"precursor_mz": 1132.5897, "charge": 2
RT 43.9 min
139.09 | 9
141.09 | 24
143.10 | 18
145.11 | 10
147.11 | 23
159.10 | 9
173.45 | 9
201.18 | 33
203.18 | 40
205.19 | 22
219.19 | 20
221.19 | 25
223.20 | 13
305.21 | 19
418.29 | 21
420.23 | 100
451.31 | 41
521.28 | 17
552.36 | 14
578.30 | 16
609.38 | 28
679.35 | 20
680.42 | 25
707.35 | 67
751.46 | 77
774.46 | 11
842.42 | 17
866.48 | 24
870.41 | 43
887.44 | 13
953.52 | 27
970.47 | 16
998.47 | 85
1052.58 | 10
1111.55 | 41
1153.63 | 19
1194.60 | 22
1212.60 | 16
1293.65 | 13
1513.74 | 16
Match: (itraq8)-DTGEYQITVSN(deam)AAGTK(itraq8) (99%)
PTMs: an iTRAQ 8-plex tag on the N-terminus, deamidation on N11 and an iTRAQ 8-plex tag on K16 | Mass error: -6.4 ppm | Residues the ladder does not order: none
Annotated peaks:
m/z 305.21: tag ion
m/z 420.23: b1
m/z 451.31: y1
m/z 521.28: b2
m/z 552.36: y2
m/z 578.30: b3
m/z 609.38: y3
m/z 679.35: a4
m/z 680.42: y4
m/z 707.35: b4
m/z 751.46: y5
m/z 842.42: a5
m/z 866.48: y6
m/z 870.41: b5
m/z 953.52: y7
m/z 970.47: a6
m/z 998.47: b6
m/z 1052.58: y8
m/z 1111.55: b7
m/z 1153.63: y9
m/z 1194.60: b8-H2O
m/z 1212.60: b8
m/z 1293.65: b9-H2O
m/z 1513.74: b11

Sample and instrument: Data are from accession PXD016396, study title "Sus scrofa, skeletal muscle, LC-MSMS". Sample from Sus scrofa domesticus. The sample: run type: fraction series; strain: Duroc x Landrace x Large White crossbred; material: longissimus dorsi skeletal muscle; multiplexed diets: control (1.31% lysine), lysine deficiency (0.83% lysine), lysine rescue, pooled reference; fraction: 8. enzyme=trypsin. The peptide ions were fragmented by HCD; the mass spectrometer was Orbitrap Fusion.